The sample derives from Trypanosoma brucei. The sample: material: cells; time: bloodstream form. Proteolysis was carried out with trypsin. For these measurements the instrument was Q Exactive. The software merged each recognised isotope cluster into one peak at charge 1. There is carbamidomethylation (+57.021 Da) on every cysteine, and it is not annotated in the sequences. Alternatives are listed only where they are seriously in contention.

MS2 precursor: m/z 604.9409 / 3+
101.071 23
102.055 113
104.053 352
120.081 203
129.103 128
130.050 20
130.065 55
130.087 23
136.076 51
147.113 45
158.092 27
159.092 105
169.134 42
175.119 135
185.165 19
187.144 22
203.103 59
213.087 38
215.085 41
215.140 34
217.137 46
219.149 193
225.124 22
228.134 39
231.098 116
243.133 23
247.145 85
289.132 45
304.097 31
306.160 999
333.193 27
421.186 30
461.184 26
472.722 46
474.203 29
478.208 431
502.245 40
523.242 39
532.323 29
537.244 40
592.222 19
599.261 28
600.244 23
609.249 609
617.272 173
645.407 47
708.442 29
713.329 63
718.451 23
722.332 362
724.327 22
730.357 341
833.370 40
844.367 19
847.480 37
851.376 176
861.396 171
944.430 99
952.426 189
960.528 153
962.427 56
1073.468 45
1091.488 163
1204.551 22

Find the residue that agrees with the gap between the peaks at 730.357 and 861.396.
Gap of 131.039 observed, consistent with residue mass 131.040 for methionine (M).

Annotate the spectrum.
y1 = 175.119, y2 = 306.160, y3 = 421.186, y4 = 478.208, y5 = 609.249, y6 = 722.332, y7 = 851.376, y8 = 952.426, b4 = 502.245, b5 = 617.272, b6 = 730.357, b7 = 861.396, b9 = 1091.488, y1-NH3 = 158.092, y2-NH3 = 289.132, y4-NH3 = 461.184, y4-NH3^2 = 231.098, y5-NH3 = 592.222, y7-H2O = 833.370, b2-H2O^2 = 120.081, b5-NH3 = 600.244, b6-NH3 = 713.329, b7-NH3 = 844.367, b8-H2O = 944.430, b8-H2O^2 = 472.722, b9-H2O = 1073.468, b9-H2O^2 = 537.244, p-NH3^3 = 599.261, int(EL-CO) = 215.140, int(EL-H2O) = 225.124, int(EL) = 243.133, int(MGD) = 304.097, int(NMDL) = 474.203, immonium Q = 101.071, immonium E = 102.055, immonium M = 104.053

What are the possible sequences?
KQNMDLMTELMGDMR (confidence 0.99)

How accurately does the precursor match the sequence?
The deviation from the calculated m/z of 604.9419 is -1.6 ppm.